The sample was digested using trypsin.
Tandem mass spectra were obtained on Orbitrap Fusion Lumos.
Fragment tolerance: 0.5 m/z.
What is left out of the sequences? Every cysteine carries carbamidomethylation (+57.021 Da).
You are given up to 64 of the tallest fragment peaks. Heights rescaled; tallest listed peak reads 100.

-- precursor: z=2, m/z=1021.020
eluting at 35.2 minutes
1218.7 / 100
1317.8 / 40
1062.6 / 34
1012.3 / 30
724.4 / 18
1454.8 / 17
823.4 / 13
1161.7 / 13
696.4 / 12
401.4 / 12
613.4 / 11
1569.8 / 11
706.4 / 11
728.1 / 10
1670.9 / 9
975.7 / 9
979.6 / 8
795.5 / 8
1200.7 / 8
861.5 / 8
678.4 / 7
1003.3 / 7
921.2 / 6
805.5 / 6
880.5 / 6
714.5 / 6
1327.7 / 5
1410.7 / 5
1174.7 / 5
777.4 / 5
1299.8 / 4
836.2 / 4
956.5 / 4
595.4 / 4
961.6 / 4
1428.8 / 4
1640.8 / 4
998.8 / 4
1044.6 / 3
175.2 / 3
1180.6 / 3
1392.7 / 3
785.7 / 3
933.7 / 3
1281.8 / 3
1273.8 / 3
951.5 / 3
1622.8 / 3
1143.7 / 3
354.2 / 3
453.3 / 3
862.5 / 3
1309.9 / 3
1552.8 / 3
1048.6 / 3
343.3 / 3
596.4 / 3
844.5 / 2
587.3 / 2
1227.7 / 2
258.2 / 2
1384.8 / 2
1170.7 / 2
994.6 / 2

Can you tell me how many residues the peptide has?
19 amino acid residues.

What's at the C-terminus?
It is arginine (R).

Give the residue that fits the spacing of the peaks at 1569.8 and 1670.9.
The gap is 101.1, which matches threonine (T), residue mass 101.0.

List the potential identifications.
EAGLTDHVGVSNFTPDLLR
Confidence: 99%
Next best: -

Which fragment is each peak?
175.2,y1+
258.2,b3+
343.3,a4+
354.2,b4-NH3+
401.4,y3+
587.3,b6+
595.4,y5-H2O+
613.4,y5+
696.4,a7+
706.4,b7-H2O+
714.5,y6+
724.4,b7+
728.1,y13++
785.7,y14++
795.5,a8+
805.5,b8-H2O+
823.4,b8+
836.2,y15++
844.5,y7-NH3+
861.5,y7+
880.5,b9+
921.2,y17++
951.5,a10+
956.5,y18++
961.6,b10-H2O+
975.7,y8+
979.6,b10+
1012.3,prec-H2O++
1044.6,y9-H2O+
1048.6,b11-H2O+
1062.6,y9+
1143.7,y10-H2O+
1161.7,y10+
1180.6,b12+
1200.7,y11-H2O+
1218.7,y11+
1317.8,y12+
1327.7,b13+
1410.7,b14-H2O+
1428.8,b14+
1454.8,y13+
1552.8,y14-NH3+
1569.8,y14+
1622.8,b16-H2O+
1640.8,b16+
1670.9,y15+

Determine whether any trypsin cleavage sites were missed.
The peptide contains none.

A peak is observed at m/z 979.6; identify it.
The identity of the m/z 979.6 peak is b10+: the first 10 residues (EAGLTDHVGV), charge 1+.